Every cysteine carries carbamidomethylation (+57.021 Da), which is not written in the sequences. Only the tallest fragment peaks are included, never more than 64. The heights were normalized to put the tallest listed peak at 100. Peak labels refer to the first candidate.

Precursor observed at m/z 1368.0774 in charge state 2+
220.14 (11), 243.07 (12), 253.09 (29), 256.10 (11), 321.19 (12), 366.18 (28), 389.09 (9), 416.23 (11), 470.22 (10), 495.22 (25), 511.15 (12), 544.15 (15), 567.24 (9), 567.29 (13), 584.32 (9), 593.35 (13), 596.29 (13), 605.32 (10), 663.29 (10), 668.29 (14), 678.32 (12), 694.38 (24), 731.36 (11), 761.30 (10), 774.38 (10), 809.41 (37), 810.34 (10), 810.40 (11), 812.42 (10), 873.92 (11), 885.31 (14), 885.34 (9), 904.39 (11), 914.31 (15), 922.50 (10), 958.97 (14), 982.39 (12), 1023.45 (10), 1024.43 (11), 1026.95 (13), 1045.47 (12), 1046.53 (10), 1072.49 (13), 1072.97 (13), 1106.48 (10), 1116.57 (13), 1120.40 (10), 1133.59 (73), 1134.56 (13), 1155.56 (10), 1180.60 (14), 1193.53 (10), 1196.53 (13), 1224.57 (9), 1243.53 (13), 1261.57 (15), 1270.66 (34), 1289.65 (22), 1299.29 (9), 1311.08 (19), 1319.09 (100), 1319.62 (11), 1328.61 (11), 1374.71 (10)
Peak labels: b2 = 253.09, b3 = 366.18, b4 = 495.22, y6 = 694.38, b6 = 761.30, y7 = 809.41, y8 = 922.50, y10-NH3 = 1116.57, b9 = 1120.40, y10 = 1133.59, y22-H3PO4(2+) = 1261.57, y11 = 1270.66, parent-H3PO4(2+) = 1319.09
Shortlist:
#1 DHIEVS[Phospho]DDEDETHPNIDTASLFR - 80%
#2 DHIEVSDDEDET[Phospho]HPNIDTASLFR - 15%
Observed mass: 2734.140 Da

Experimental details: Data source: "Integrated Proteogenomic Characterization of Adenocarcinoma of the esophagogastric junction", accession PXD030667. The sample under study is from Homo sapiens. Proteolytic enzyme: trypsin. Source instrument: autoflex.